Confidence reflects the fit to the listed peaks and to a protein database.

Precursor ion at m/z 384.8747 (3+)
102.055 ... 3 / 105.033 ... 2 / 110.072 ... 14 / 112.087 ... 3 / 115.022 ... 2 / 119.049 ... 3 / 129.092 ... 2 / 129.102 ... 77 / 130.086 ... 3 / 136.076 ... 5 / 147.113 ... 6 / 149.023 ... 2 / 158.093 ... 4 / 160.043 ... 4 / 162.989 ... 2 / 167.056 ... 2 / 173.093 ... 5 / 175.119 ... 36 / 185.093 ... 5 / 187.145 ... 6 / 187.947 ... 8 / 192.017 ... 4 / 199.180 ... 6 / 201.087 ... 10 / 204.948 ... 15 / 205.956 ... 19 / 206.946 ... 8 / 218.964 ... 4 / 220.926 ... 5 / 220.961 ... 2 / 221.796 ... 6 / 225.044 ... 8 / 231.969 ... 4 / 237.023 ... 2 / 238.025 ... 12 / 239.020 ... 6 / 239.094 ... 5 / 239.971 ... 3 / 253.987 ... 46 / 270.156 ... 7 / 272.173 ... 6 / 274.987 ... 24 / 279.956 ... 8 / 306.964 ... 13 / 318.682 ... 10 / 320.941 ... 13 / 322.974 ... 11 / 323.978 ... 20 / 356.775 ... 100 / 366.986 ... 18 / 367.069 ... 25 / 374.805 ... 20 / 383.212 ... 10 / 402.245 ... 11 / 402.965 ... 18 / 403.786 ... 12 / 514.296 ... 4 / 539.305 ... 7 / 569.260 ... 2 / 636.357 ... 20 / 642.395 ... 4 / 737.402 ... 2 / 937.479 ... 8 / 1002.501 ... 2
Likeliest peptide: SKAETPHVQR
Confidence: 98%
Theoretical neutral mass: 1151.6047 Da
Mass error: -2.1 ppm
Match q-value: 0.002
Neutral mass: 1151.602 Da
Residues whose order the peaks leave open: S1-K2, A3-E4, V8-Q9
Fragment matches:
- 175.12: y1
- 402.25: y3
- 539.31: y4
- 270.16: y4^2
- 636.36: y5
- 318.68: y5^2
- 737.40: y6
- 937.48: y8
- 158.09: y1-17
- 102.06: imm E
- 110.07: imm H
- 112.09: imm R-17

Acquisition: Enzyme: trypsin. The experiment used Orbitrap Fusion as its mass spectrometer. Fragment peaks have been charge-reduced to 1+ wherever their charge could be determined.